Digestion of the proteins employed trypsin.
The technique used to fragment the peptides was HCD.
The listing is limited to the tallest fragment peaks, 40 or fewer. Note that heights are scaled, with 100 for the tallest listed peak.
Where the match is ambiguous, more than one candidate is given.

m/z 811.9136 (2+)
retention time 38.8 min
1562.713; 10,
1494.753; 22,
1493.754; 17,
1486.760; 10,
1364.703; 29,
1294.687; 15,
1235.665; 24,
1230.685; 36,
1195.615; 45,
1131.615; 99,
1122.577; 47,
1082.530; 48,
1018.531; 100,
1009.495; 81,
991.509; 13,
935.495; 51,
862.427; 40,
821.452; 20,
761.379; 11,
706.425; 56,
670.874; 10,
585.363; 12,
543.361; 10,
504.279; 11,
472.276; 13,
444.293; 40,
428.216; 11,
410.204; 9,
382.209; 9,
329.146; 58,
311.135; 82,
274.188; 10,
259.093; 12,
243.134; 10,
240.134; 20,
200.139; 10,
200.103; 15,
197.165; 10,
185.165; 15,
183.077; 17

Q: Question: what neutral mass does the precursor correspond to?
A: Neutral mass: 1621.813 Da; formula: (m/z − 1.00728) × 2.

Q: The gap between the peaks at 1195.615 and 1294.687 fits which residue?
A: Spacing 99.072 -> valine (V), residue mass 99.068.

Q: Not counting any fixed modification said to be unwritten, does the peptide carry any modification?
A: Yes, list oxidation on M6.

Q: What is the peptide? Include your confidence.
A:
#1 EAQVIM(+15.99)NDYVGIVR, probability 0.99

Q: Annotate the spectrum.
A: 274.188 [y2], 444.293 [y4], 543.361 [y5], 706.425 [y6], 821.452 [y7], 935.495 [y8], 1082.530 [y9], 1195.615 [y10], 1294.687 [y11], 329.146 [b3], 428.216 [b4], 1018.531 [y9-CH4SO], 1131.615 [y10-CH4SO], 1230.685 [y11-CH4SO], 183.077 [b2-H2O], 311.135 [b3-H2O], 410.204 [b4-H2O], 200.103 [int AQ]